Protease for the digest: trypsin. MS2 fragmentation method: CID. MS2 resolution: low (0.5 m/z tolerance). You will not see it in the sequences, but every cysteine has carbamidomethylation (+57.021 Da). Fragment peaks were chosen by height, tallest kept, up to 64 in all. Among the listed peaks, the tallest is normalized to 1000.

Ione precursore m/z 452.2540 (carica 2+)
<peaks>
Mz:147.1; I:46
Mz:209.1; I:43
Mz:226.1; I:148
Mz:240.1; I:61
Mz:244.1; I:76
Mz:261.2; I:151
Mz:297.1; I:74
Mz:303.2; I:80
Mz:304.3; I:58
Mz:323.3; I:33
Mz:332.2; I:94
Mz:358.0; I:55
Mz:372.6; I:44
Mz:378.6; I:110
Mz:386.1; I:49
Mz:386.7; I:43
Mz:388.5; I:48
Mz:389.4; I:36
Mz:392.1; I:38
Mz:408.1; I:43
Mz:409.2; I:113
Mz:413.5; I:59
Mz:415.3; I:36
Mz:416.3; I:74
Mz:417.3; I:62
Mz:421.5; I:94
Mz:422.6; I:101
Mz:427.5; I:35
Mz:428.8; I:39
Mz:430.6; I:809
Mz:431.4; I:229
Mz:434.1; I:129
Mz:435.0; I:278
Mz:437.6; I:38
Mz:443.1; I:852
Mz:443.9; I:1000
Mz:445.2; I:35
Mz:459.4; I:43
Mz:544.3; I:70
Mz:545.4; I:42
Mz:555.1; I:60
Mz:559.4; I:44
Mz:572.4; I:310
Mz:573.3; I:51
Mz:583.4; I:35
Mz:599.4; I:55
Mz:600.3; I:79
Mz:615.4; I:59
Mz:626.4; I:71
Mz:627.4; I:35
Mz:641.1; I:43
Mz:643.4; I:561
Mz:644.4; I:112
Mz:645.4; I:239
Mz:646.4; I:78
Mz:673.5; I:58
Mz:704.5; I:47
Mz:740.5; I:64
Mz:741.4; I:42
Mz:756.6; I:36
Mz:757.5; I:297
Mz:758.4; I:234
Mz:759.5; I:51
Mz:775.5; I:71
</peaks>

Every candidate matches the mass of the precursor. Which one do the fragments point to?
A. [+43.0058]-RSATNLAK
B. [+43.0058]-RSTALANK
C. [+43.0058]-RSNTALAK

Answer B: [+43.0058]-RSTALANK.

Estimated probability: 85%
Identified fragments: 147.1 = y1 | 261.2 = y2 | 332.2 = y3 | 443.1 = precursor-H2O++ | 445.2 = y4 | 459.4 = b4 | 544.3 = a5 | 572.4 = b5 | 573.3 = b5 M+1 | 599.4 = y6-H2O | 615.4 = a6 | 626.4 = b6-NH3 | 627.4 = b6-NH3 M+1 | 643.4 = b6 | 644.4 = b6 M+1 | 704.5 = y7 | 740.5 = b7-NH3 | 757.5 = b7